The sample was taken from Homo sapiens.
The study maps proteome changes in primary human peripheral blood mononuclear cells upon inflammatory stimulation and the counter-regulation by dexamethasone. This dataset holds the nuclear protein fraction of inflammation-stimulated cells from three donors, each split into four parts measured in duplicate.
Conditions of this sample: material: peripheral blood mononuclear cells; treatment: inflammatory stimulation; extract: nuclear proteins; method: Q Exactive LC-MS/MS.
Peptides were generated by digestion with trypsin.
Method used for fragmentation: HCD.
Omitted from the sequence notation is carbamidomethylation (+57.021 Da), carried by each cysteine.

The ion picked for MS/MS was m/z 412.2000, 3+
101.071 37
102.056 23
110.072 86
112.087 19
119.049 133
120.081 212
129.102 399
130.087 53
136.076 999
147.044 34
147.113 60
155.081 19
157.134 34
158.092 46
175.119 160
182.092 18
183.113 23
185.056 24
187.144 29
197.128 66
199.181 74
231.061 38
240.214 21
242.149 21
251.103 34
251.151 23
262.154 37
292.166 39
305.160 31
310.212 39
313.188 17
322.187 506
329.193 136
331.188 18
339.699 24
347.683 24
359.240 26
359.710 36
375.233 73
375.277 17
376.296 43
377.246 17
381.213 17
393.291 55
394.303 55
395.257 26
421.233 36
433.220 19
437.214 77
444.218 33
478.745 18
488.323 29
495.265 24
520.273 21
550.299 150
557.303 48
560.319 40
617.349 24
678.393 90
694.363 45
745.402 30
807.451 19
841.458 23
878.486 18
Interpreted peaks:
136.076 Imm-Y
322.187 y2
120.081 Imm-F
175.119 y1
550.299 y4
678.393 y5
437.214 y3
158.092 y1-NH3
292.166 int. YK
421.233 y6++
305.160 y2-NH3
339.699 y5++
841.458 y6
520.273 int. DYKL
112.087 Imm-R-NH3
478.745 y7++
331.188 y5-NH3++
Interpretation: YNDYKLDFR as its M+1 isotope (prob. 0.55); else YN(+0.98)DYKLDFR (prob. 0.35)
Either deamidation, or the instrument picked a heavier isotope.
Protein match: Serrate RNA effector molecule homolog (SRRT, Q9BXP5)
Residues: 172-180
Precursor neutral mass: 1233.578 Da (M+1 peak)